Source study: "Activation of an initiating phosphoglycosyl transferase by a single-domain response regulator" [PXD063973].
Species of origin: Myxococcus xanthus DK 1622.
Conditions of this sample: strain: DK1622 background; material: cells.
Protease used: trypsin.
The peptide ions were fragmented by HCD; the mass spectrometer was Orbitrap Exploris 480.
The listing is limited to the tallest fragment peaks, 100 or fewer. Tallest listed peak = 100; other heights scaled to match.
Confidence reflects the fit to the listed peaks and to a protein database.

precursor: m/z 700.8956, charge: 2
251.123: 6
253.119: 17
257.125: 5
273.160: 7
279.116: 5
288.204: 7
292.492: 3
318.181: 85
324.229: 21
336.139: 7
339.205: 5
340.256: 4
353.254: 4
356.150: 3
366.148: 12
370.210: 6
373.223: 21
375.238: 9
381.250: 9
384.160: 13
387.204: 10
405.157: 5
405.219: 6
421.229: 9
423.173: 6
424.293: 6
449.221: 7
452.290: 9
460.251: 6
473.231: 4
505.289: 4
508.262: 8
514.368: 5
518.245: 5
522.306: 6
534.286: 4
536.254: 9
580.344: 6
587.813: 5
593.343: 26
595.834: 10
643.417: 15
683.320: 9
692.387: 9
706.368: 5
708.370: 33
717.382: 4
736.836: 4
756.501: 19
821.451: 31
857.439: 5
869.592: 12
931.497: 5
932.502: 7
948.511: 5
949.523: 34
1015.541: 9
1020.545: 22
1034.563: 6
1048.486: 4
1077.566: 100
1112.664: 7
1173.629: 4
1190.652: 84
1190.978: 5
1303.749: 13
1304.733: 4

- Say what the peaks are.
  * 257.13 = GAQ internal
* 288.20 = y2+
* 324.23 = b3+
* 353.25 = a4+
* 370.21 = LGAQ internal
* 375.24 = y3+
* 381.25 = b4+
* 424.29 = a5+
* 452.29 = b5+
* 522.31 = y4+
* 580.34 = b6+
* 593.34 = y5+
* 595.83 = y11++
* 692.39 = precursor-NH3++
* 708.37 = y6+
* 821.45 = y7+
* 931.50 = y8-H2O+
* 932.50 = y8-NH3+
* 949.52 = y8+
* 1020.55 = y9+
* 1077.57 = y10+
* 1173.63 = y11-NH3+
* 1190.65 = y11+
* 1303.75 = y12+

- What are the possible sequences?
  PLLGAQLDAFSLR (confidence 99%)